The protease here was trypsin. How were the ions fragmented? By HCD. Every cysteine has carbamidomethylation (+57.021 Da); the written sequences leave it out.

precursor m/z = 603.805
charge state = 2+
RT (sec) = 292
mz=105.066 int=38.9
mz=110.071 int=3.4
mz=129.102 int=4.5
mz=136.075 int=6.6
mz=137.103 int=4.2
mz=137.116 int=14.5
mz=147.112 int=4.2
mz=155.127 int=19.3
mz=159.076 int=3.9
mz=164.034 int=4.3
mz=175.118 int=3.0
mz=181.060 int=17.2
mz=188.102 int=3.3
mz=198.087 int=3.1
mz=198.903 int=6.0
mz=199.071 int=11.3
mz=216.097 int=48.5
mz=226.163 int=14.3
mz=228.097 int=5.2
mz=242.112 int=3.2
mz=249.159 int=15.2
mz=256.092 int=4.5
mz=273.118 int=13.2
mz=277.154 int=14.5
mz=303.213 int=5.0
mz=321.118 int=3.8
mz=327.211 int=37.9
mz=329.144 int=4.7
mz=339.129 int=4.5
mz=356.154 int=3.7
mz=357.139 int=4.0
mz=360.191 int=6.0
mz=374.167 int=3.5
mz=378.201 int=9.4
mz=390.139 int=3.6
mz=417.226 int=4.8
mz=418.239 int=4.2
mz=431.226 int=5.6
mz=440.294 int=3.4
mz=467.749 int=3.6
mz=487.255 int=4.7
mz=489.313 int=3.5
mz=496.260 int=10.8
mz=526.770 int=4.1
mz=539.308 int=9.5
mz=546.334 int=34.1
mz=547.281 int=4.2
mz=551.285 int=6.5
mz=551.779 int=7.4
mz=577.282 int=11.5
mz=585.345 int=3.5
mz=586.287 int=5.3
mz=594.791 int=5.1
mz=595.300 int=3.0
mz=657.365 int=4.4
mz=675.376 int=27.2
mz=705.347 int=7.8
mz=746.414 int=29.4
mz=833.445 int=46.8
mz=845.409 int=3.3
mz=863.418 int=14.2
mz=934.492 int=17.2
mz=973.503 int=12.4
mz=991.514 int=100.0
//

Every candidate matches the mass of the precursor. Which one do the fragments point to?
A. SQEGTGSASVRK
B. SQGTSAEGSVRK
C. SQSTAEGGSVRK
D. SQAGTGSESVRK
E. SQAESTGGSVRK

Choose B, SQGTSAEGSVRK. b and y ions matched: 6 for A, 15 for B, 7 for C, 6 for D and 7 for E.

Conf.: 99%
Peak identities: [(129.102, "y1-H2O"), (147.112, "y1"), (159.076, "internal-GT"), (188.102, "a2"), (198.087, "b2-H2O"), (199.071, "b2-NH3"), (216.097, "b2"), (256.092, "b3-NH3"), (273.118, "b3"), (303.213, "y2"), (356.154, "b4-H2O"), (357.139, "b4-NH3"), (374.167, "b4"), (417.226, "y8²⁺"), (467.749, "y9²⁺"), (487.255, "y10-H2O²⁺"), (489.313, "y4"), (496.260, "y10²⁺"), (546.334, "y5"), (551.285, "y11-H2O²⁺"), (551.779, "y11-NH3²⁺"), (657.365, "y6-H2O"), (675.376, "y6"), (746.414, "y7"), (833.445, "y8"), (934.492, "y9"), (973.503, "y10-H2O"), (991.514, "y10")]